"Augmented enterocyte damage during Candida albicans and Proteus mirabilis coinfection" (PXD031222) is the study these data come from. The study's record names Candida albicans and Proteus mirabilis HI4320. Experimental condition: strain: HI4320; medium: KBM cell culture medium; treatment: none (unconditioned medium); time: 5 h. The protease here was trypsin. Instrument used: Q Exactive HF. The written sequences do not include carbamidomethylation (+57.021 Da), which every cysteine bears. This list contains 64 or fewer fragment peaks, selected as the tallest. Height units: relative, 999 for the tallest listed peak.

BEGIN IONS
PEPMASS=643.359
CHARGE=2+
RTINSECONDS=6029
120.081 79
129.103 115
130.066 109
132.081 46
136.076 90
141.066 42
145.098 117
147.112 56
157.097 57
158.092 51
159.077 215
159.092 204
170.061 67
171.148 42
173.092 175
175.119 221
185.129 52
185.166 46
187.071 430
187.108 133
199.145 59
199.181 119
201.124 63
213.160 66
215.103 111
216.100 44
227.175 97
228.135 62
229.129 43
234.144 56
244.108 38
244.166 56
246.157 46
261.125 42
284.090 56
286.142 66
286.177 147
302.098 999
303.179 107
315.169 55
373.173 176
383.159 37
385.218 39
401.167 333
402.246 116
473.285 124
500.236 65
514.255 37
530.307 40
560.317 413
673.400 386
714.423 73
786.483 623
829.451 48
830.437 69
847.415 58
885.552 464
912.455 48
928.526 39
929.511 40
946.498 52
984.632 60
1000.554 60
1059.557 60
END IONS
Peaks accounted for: 175.119: y1; 246.157: y2; 402.246: y4; 473.285: y5; 560.317: y6; 673.400: y7; 786.483: y8; 885.552: y9; 187.071: b2; 302.098: b3; 401.167: b4; 500.236: b5; 158.092: y1-NH3; 229.129: y2-NH3; 385.218: y4-NH3; 284.090: b3-H2O; 383.159: b4-H2O; 159.077: a2; 373.173: a4; 129.103: int GV-CO; 157.097: int GV; 171.148: int VV-CO; 185.166: int VL-CO; 187.108: int DV-CO; 199.145: int VV; 199.181: int LI-CO; 201.124: int IS; 213.160: int VL; 215.103: int DV; 216.100: int SAG; 227.175: int LI; 228.135: int AGV; 286.142: int ADV; 315.169: int SAGV
Putative peptide: DADVVLISAGVAR (confidence 99%)
Calculated mass: 1284.7038 Da | Cleavages seen: 10 of 12 | Taxon: Proteus mirabilis | Residues whose order the peaks leave open: D1-A2, G10-V11